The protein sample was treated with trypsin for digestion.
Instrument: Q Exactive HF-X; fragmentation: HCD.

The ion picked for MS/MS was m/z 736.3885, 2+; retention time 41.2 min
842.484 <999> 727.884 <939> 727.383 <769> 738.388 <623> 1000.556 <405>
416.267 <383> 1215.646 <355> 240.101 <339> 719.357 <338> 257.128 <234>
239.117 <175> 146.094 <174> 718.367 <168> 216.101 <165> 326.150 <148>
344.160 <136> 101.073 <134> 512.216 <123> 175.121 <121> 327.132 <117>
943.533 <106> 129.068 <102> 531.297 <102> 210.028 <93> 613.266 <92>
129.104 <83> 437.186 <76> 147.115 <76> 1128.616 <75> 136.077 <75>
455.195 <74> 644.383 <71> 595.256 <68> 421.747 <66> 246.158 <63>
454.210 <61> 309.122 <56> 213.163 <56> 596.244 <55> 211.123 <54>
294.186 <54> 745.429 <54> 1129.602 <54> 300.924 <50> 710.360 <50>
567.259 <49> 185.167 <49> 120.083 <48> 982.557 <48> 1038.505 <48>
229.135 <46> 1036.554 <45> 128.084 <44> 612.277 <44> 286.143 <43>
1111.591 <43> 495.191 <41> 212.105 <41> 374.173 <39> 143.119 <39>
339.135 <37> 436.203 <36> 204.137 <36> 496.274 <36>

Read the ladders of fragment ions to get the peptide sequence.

For the precursor at m/z 736.3885 in charge state 2+, the neutral mass is 1470.762 Da.

y ions, from the C-terminus, starting at water plus a proton (19.018):
y1 175.121: +156.103 = R
y2 246.158: +71.037 = A
y4 416.267: +170.109 = a gap that may be A + V, or G + L/I (this step gives no order)
y5 531.297: +115.030 = D
y6 644.383: +113.086 = L/I
y7 745.429: +101.046 = T
y8 842.484: +97.055 = P
y9 943.533: +101.049 = T
y10 1000.556: +57.023 = G
y11 1128.616: +128.060 = Q
y12 1215.646: +87.030 = S
MH+ - last y ion: 256.12 = perhaps Q + Q

b series | from N-terminus | start H+ (1.007):
b2 257.128: +256.121 = perhaps Q + Q
b3 344.160: +87.032 = S

Combined: <256.121>SQGTPTLD<170.109>AR. These steps give only the mass of each gap. L stands for leucine or isoleucine, which have the same mass.

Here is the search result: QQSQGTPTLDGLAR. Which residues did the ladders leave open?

The gap of 256.121 is QQ, calculated 256.117.
The gap of 170.109 is GL, calculated 170.106.
Whole peptide: calculated 1470.743 Da, measured 1470.762.

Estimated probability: 99%
Ion assignments: 101.073: a1, 175.121: y1, 216.101: int(QS), 229.135: a2, 239.117: b2-H2O, 240.101: b2-NH3, 246.158: y2, 257.128: b2, 286.143: int(LDG), 326.150: b3-H2O, 327.132: b3-NH3, 344.160: b3, 374.173: int(SQGT), 416.267: y4, 421.747: y8^2+, 454.210: b4-H2O, 455.195: b4-NH3, 512.216: b5-NH3, 531.297: y5, 612.277: b6-H2O, 613.266: b6-NH3, 644.383: y6, 727.383: precursor-H2O^2+, 727.884: precursor-H2O^2+ iso1, 745.429: y7, 842.484: y8, 943.533: y9, 1000.556: y10, 1038.505: b10-H2O, 1111.591: y11-NH3, 1128.616: y11, 1215.646: y12